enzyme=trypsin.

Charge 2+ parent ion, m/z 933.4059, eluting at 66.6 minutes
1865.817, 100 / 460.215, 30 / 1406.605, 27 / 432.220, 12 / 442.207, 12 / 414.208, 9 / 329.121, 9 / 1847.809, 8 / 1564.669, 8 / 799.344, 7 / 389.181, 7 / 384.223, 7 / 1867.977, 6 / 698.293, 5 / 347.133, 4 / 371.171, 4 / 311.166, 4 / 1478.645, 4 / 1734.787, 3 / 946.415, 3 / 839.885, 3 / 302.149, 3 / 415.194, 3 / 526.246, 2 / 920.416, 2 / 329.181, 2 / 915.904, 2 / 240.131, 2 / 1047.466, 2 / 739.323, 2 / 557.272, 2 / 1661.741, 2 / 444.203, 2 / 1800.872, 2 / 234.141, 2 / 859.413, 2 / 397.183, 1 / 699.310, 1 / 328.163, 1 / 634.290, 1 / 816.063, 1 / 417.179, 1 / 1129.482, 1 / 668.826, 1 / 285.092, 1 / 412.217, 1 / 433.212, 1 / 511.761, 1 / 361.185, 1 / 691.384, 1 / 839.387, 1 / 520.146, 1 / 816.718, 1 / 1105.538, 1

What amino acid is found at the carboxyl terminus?
K, lysine.

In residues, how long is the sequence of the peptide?
Length: 17 residues.

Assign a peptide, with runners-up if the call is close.
MGLSAPFDTFTGDYESK
Conf.: 0.99
Competing matches: none close

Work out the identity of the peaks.
- y2, 234.141
- b3, 302.149
- internal GLSA, 329.181
- a4, 361.185
- b4-H2O, 371.171
- b4, 389.181
- b5-H2O, 442.207
- b5, 460.215
- y4, 526.246
- b6, 557.272
- y6, 698.293
- y13++, 739.323
- y7, 799.344
- y15++, 839.387
- b9, 920.416
- y8, 946.415
- y9, 1047.466
- y12, 1406.605
- y14, 1564.669
- y16, 1734.787
- precursor, 1865.817

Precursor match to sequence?
Theory gives m/z 933.4167; the error is then -11.6 ppm.

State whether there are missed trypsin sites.
No missed cleavages.